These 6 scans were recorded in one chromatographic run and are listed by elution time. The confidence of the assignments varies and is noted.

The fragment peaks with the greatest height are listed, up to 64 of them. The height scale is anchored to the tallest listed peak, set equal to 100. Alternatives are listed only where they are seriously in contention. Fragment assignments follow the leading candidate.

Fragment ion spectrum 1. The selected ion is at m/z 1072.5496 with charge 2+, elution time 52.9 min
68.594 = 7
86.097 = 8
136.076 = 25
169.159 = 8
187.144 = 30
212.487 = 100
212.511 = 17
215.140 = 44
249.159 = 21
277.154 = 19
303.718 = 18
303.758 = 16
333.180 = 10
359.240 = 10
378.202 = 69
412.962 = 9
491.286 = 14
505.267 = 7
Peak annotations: 359.240 -> y3 +IAR, 215.140 -> b2 +TI, 378.202 -> b3 +Y, 491.286 -> b4 +I, 187.144 -> a2, 249.159 -> internal IY-CO, 277.154 -> internal IY, 505.267 -> internal YILD, 86.097 -> immonium L/I, 136.076 -> immonium Y
Proposed sequence: TIYILDEPTTGLHTDDIAR
How sure: possible
Other contenders: n/a

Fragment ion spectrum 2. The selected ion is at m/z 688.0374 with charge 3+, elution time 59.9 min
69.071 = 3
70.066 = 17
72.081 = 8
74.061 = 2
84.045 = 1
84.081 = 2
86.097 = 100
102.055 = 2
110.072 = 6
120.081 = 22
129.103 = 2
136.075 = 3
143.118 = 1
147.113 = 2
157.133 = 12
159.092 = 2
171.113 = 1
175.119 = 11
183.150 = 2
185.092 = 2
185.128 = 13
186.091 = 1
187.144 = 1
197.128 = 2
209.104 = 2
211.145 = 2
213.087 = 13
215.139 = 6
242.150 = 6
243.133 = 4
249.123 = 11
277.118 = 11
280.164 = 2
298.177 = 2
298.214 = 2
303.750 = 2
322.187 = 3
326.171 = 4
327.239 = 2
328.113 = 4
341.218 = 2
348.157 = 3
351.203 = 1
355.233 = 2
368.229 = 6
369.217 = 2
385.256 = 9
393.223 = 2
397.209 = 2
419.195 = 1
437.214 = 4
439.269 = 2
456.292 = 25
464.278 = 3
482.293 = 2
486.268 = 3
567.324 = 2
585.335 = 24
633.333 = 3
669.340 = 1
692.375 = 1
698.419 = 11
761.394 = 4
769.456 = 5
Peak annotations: 175.119 -> y1 +R, 385.256 -> y3 +PI, 456.292 -> y4 +A, 585.335 -> y5 +E, 698.419 -> y6 +I, 769.456 -> y7 +A, 277.118 -> b2 +FE, 348.157 -> b3 +A, 419.195 -> b4 +A, 669.340 -> b6 +IH, 368.229 -> y3-NH3, 439.269 -> y4-NH3, 567.324 -> y5-H2O, 249.123 -> a2, 183.150 -> internal PI-CO, 185.092 -> internal DP-CO, 209.104 -> internal HA, 211.145 -> internal PI, 213.087 -> internal DP, 215.139 -> internal IE-CO, 243.133 -> internal IE, 322.187 -> internal AIH, 326.171 -> internal LDP, 328.113 -> internal DPD, 393.223 -> internal AAIH, 397.209 -> internal ALDP, 437.214 -> internal HALD, 70.066 -> immonium P, 84.045 -> immonium E-H2O, 86.097 -> immonium L/I, 102.055 -> immonium E, 110.072 -> immonium H, 120.081 -> immonium F
Proposed sequence: FEAAIHALDPDLAIEAPIR
How sure: confident
Other contenders: n/a
Further peaks fit a co-eluting peptide: ALITTLGAFPVDR/2 at m/z 687.39, with 185.128 -> b2, 298.214 -> b3, 486.268 -> y4, 633.333 -> y5, 761.394 -> y7

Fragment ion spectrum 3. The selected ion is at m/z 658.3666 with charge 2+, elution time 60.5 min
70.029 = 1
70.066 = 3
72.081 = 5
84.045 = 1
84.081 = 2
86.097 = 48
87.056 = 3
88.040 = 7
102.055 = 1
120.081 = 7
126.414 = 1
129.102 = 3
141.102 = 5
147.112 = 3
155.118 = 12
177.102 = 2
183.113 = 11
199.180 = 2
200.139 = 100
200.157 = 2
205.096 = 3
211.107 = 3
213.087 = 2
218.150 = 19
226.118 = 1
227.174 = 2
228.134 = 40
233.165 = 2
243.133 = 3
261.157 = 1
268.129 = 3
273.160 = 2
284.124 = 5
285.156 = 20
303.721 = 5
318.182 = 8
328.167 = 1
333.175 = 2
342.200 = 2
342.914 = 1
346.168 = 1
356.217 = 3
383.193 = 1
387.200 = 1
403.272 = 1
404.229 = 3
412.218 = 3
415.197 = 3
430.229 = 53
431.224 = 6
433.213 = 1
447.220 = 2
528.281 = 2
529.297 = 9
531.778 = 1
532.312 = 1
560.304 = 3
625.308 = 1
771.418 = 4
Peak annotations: 147.112 -> y1 +K, 218.150 -> y2 +A, 333.175 -> y3 +D, 430.229 -> y4 +P, 529.297 -> y5 +V, 771.418 -> y7 +LE, 228.134 -> b2 +NI, 285.156 -> b3 +G, 129.102 -> y1-H2O, 412.218 -> y4-H2O, 211.107 -> b2-NH3, 268.129 -> b3-NH3, 415.197 -> b4-NH3, 528.281 -> b5-NH3, 87.056 -> a1, 200.139 -> a2, 177.102 -> internal GF-CO, 199.180 -> internal IL-CO, 205.096 -> internal GF, 213.087 -> internal PD, 227.174 -> internal IL, 233.165 -> internal FI-CO, 243.133 -> internal LE, 261.157 -> internal FI, 284.124 -> internal PDA, 318.182 -> internal IGF, 342.200 -> internal LEV, 356.217 -> internal ILE, 383.193 -> internal VPDA, 70.066 -> immonium P, 72.081 -> immonium V, 84.045 -> immonium E-H2O, 84.081 -> immonium K-NH3, 86.097 -> immonium L/I, 88.040 -> immonium D, 102.055 -> immonium E, 120.081 -> immonium F
Proposed sequence: NIGFILEVPDAK
How sure: confident
Other contenders: n/a

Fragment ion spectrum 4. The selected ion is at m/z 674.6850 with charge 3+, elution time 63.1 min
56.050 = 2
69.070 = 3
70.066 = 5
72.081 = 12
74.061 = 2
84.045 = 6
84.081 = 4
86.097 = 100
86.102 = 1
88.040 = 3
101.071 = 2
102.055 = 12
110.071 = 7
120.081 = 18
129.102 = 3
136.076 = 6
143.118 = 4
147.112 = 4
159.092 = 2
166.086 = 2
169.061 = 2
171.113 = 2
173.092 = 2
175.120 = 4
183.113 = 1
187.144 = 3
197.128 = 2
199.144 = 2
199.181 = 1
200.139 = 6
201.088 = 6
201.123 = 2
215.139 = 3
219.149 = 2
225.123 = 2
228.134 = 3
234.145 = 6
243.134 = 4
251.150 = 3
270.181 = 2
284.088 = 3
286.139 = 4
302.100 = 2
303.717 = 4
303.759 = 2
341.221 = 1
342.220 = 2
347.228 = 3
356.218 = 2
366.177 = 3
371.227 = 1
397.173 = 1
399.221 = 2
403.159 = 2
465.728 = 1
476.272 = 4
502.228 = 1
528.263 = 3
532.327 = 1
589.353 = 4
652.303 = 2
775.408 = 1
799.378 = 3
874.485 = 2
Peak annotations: 147.112 -> y1 +K, 74.061 -> y1 2+, 234.145 -> y2 +S, 347.228 -> y3 +I, 476.272 -> y4 +E, 589.353 -> y5 +L, 874.485 -> y8 +GDI, 366.177 -> b3 +LDH, 129.102 -> y1-H2O, 201.123 -> a2, 143.118 -> internal IG-CO, 171.113 -> internal IG, 173.092 -> internal AE-CO, 201.088 -> internal AE, 215.139 -> internal EI-CO, 225.123 -> internal EI-H2O, 243.134 -> internal EI, 286.139 -> internal IGD, 356.218 -> internal ILE, 399.221 -> internal IGDI, 70.066 -> immonium P, 84.045 -> immonium E-H2O, 84.081 -> immonium K-NH3, 86.097 -> immonium L/I, 88.040 -> immonium D, 102.055 -> immonium E, 110.071 -> immonium H
Proposed sequence: LDHPDGSLAEIGDILEISK
How sure: probable
Other contenders: n/a

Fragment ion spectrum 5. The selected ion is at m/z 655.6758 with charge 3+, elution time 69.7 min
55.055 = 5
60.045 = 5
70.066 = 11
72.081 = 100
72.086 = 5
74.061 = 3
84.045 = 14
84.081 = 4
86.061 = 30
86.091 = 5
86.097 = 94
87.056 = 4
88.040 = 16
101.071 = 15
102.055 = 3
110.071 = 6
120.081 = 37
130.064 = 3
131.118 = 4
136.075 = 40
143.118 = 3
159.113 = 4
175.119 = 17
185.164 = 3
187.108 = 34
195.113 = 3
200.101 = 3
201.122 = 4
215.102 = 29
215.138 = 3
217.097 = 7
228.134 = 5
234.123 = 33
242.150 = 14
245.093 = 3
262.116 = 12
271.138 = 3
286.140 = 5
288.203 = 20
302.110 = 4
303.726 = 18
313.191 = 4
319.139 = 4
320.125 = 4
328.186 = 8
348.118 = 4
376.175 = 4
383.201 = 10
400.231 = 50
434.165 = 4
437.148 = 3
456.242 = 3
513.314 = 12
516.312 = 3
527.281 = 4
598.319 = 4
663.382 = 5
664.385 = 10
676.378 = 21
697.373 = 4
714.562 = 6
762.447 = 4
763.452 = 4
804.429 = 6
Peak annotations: 175.119 -> y1 +R, 400.231 -> y3 +PQ, 513.314 -> y4 +I, 676.378 -> y5 +Y, 804.429 -> y6 +Q, 215.102 -> b2 +DV, 328.186 -> b3 +L, 456.242 -> b4 +Q, 527.281 -> b5 +A, 598.319 -> b6 +A, 383.201 -> y3-NH3, 88.040 -> a1, 187.108 -> a2, 200.101 -> internal QA, 228.134 -> internal VQ, 242.150 -> internal LQ, 271.138 -> internal QAA, 286.140 -> internal AVD, 60.045 -> immonium S, 70.066 -> immonium P, 72.081 -> immonium V, 84.045 -> immonium Q-NH3, 86.097 -> immonium L/I, 101.071 -> immonium Q, 136.075 -> immonium Y
Proposed sequence: DVLQAAVDYSVQYIPQR
How sure: confident
Other contenders: n/a
Further peaks fit a co-eluting peptide: NFGDLVFIDLR/2 at m/z 654.85, with 262.116 -> b2, 288.203 -> y2, 319.139 -> b3, 434.165 -> b4, 516.312 -> y4, 663.382 -> y5, 762.447 -> y6

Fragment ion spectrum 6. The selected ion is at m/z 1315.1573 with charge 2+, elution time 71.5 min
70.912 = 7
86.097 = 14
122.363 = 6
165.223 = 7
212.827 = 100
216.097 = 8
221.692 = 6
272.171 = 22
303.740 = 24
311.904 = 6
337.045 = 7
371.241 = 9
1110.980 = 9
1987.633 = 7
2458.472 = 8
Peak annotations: 272.171 -> y2 +PR, 371.241 -> y3 +V, 86.097 -> immonium L/I
Proposed sequence: IESQEGIDNLDAILEVSDGLM[+15.9949]VPR
How sure: possible
Other contenders: n/a

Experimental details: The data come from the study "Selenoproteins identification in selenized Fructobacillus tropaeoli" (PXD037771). The analysed material came from Fructobacillus tropaeoli. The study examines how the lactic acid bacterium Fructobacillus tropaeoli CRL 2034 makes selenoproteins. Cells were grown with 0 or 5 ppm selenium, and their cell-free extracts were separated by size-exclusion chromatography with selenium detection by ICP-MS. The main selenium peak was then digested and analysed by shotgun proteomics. Experimental condition: strain: CRL 2034; material: cell-free extract; medium: MRSf; time: 24 h growth; extract: size-exclusion chromatography selenium peak fraction, trypsin digest. The peptides result from digestion with trypsin. The fragmentation method was HCD, and the measurements were made on Q Exactive HF.